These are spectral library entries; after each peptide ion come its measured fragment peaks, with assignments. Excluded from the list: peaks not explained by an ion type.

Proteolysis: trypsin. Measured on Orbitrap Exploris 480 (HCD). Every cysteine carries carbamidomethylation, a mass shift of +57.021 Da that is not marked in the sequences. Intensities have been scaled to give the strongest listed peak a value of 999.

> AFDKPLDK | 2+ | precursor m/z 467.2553
120.081	896	imm F
129.102	999	y1-H2O
130.086	372	y1-NH3
147.113	433	y1
191.118	634	a2
219.115	221	b2
244.129	170	y2-H2O
262.140	236	y2
326.171	232	int(PLD)
375.223	70	y3
431.737	182	y7²⁺
454.266	131	y4-H2O
472.278	563	y4
582.360	47	y5-H2O
600.371	185	y5
697.389	67	y6-H2O
715.398	430	y6
862.468	80	y7
Assignment confidence: very high